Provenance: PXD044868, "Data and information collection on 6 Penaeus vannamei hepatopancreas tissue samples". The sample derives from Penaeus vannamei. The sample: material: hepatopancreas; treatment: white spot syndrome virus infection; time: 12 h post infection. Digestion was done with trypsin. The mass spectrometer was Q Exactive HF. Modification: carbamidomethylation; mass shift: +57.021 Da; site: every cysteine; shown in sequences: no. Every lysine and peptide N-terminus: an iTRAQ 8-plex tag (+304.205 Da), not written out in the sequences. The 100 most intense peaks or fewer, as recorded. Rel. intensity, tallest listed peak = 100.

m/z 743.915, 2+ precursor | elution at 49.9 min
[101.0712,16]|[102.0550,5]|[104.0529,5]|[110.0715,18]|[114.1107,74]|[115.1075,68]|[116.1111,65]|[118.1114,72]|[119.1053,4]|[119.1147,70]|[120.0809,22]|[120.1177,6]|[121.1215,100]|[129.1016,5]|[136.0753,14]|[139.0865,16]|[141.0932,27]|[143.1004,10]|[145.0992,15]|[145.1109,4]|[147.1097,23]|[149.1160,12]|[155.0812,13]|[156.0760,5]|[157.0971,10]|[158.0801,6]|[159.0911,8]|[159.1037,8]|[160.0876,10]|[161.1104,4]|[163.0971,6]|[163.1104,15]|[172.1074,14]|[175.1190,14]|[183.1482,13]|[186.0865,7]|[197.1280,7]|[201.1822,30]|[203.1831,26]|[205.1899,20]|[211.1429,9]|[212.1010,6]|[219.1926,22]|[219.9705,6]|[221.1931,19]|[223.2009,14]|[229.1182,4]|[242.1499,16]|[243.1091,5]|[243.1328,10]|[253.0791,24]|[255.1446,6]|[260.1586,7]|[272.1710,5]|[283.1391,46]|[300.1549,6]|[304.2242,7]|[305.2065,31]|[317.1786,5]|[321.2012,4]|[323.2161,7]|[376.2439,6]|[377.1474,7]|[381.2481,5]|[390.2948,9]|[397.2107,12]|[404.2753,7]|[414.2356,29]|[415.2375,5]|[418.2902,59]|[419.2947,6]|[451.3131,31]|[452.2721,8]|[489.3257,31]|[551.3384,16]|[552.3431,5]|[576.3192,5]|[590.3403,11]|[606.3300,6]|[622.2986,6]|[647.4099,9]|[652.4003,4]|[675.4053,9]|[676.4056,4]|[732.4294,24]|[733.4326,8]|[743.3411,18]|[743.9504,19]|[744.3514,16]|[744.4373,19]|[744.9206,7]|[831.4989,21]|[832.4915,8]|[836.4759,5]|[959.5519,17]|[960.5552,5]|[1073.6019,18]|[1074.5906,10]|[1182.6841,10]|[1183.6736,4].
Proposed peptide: IAWGVQNPGQL (confidence 99%)
Molecular formula: C61[13C]7H107N18[15N]O18
Calculated mass: 1485.8247 Da
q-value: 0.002
Precursor neutral mass: 1485.815 Da
Specificity: one end was not made by the enzyme
Residues whose order the peaks leave open: Q10-L11
Marked peaks: 101.0712 is Q immonium, 114.1107 is reporter, 115.1075 is reporter, 116.1111 is reporter, 118.1114 is reporter, 119.1053 is reporter, 119.1147 is reporter, 120.1177 is reporter, 121.1215 is reporter, 159.0911 is W immonium, 242.1499 is y2-H2O, 243.1328 is y2-NH3, 260.1586 is y2, 283.1391 is internal PGQ, 300.1549 is y3-NH3, 317.1786 is y3, 390.2948 is a1, 397.2107 is y4-NH3, 414.2356 is y4, 415.2375 is y4+i, 418.2902 is b1, 419.2947 is b1+i, 489.3257 is b2, 647.4099 is a3, 675.4053 is b3, 676.4056 is b3+i, 732.4294 is b4, 733.4326 is b4+i, 831.4989 is b5, 959.5519 is b6, 960.5552 is b6+i, 1073.6019 is b7